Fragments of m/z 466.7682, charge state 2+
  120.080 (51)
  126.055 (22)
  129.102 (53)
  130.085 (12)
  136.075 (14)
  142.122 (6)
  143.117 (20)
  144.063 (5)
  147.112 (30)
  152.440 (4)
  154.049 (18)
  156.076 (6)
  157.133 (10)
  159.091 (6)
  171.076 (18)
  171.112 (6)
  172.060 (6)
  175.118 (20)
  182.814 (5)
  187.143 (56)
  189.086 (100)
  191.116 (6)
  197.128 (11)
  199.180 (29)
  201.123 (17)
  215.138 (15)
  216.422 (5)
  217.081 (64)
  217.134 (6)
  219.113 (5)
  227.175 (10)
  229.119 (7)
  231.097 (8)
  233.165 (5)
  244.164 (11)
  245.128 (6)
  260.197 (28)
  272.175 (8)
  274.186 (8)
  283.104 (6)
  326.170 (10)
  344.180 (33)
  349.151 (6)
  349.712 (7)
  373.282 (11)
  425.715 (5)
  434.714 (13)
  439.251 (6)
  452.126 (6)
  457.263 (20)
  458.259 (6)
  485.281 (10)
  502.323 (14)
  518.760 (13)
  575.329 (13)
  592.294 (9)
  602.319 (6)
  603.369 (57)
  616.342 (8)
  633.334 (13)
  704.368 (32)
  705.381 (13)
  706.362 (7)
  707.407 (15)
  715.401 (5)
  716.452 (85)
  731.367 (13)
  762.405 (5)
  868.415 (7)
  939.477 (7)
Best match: SEITEILK (very strong)
Mods: none | Theoretical neutral mass: 931.5226 Da | Precursor mass error: -0.8 ppm | Cleavages seen: 6 of 7 | From protein: DNA mismatch repair proteins mutS family domain-containing protein (msh-2, Q9TXR4) | Protein positions: 412-419 | Taxon: Caenorhabditis elegans | Precursor neutral mass: 931.522 Da | Order taken from the database: S1-E2
Marked peaks:
147.112 → y1
260.197 → y2
373.282 → y3
502.323 → y4
603.369 → y5
716.452 → y6
217.081 → b2
129.102 → y1-H2O
130.085 → y1-NH3
189.086 → a2
458.259 → precursor-NH3^2
326.170 → internal EIT-H2O
344.180 → internal EIT
457.263 → internal ITEI

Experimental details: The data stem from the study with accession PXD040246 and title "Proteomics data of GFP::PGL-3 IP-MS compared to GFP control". The material is from Caenorhabditis elegans. Cleaved with trypsin. The mass spectrometer used was Orbitrap Exploris 480, with HCD as the fragmentation method.